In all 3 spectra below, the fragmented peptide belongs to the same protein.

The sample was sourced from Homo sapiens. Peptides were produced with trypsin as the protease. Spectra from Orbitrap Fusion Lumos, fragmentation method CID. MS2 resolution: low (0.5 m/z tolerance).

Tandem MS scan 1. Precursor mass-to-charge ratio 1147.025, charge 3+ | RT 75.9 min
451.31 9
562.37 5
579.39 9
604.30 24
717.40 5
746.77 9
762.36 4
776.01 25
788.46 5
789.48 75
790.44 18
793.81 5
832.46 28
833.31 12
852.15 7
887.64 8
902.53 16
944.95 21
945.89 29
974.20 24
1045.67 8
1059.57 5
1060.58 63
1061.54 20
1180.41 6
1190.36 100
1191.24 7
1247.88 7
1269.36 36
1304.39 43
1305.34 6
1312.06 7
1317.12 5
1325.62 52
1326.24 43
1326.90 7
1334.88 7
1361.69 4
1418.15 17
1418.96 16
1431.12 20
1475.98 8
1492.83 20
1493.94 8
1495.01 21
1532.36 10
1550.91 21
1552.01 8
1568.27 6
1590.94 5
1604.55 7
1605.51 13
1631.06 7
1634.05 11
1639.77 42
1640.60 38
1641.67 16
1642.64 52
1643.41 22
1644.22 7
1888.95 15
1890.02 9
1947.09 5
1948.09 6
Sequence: [TMTpro]-ALDIDLDK[TMTpro]PLADSEK[TMTpro]LPIQK[TMTpro]
Reliability: 0.99
Runners-up: -
Assignments: 1190.36 -> y13 2+; 789.48 -> y4; 1060.58 -> b7; 1325.62 -> b16 2+; 1304.39 -> y15 2+; 1269.36 -> b15 2+; 945.89 -> y17 3+; 832.46 -> b5; 776.01 -> y8 2+; 604.30 -> b3; 974.20 -> y12 2+; 1495.01 -> b19 2+; 1550.91 -> y8; 944.95 -> b12 2+; 1061.54 -> b7 isotope; 1431.12 -> b18 2+; 1492.83 -> b8; 790.44 -> y4 isotope; 1418.15 -> y17 2+; 902.53 -> y5; 1888.95 -> b12; 833.31 -> b5 isotope; 1532.36 -> y19 2+; 746.77 -> b8 2+; 579.39 -> y2; 1890.02 -> b12 isotope; 451.31 -> y1; 1552.01 -> y8 isotope; 1475.98 -> y18 2+; 887.64 -> b11 2+; 1493.94 -> b8 isotope; 1334.88 -> y6; 852.15 -> b10 2+; 1247.88 -> y14 2+; 1948.09 -> y12 isotope; 793.81 -> y13 3+; 717.40 -> b4; 1947.09 -> y12; 562.37 -> y2-NH3; 1361.69 -> y16 2+

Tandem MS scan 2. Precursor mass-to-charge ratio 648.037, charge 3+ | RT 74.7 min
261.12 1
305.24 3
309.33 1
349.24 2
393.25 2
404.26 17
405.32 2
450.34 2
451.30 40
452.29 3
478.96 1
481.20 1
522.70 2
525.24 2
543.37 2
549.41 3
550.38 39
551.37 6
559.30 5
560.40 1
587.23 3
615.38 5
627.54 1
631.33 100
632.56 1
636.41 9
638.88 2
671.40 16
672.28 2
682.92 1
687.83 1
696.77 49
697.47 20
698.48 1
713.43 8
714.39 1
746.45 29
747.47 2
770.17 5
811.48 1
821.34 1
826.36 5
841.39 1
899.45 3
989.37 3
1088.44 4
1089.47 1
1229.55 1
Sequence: [TMTpro]-VPGLPMSDQYVK[TMTpro]
Reliability: 0.99
Runners-up: -
Assignments: 696.77 -> b10 2+; 451.30 -> y1; 550.38 -> y2; 746.45 -> b11 2+; 404.26 -> b1; 671.40 -> b4; 636.41 -> y8 2+; 713.43 -> y3; 770.17 -> y11 2+; 615.38 -> b9 2+; 452.29 -> y1 isotope; 899.45 -> b6; 405.32 -> b1 isotope; 672.28 -> b4 isotope; 714.39 -> y3 isotope

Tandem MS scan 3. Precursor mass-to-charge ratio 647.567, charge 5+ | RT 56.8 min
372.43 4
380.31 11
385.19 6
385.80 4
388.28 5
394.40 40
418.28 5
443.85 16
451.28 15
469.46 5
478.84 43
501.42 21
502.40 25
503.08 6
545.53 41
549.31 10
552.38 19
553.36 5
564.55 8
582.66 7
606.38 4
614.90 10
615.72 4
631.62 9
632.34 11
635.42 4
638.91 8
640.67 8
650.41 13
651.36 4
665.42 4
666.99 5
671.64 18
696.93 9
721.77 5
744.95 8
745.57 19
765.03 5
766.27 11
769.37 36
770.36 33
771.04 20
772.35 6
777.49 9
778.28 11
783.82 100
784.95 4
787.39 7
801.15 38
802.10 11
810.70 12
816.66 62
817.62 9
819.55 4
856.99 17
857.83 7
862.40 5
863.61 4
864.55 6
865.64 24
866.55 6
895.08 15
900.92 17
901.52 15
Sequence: [TMTpro]-LMTHVDK[TMTpro]AEGTTYRDELLTK[TMTpro]
Reliability: 0.99
Runners-up: -
Assignments: 783.82 -> y15 3+; 816.66 -> y16 3+; 394.40 -> b4 2+; 801.15 -> y11 2+; 769.37 -> b4-H2O; 865.64 -> y12 2+; 501.42 -> b6 2+; 552.38 -> y2; 671.64 -> y8 2+; 900.92 -> y13 2+; 443.85 -> b5 2+; 895.08 -> b18 3+; 451.28 -> y1; 650.41 -> b3; 632.34 -> b3-H2O; 549.31 -> b2; 564.55 -> b10 3+; 787.39 -> b4; 553.36 -> y2 isotope; 418.28 -> b1; 651.36 -> b3 isotope; 665.42 -> y3

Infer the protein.
AP-3 complex subunit delta-1 (AP3D1, O14617).

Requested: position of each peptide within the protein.
LMTHVDKAEGTTYRDELLTK (380-399), VPGLPMSDQYVK (715-726), ALDIDLDKPLADSEKLPIQK (801-820).

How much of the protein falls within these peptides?
They cover 52 of 1153 residues (5%).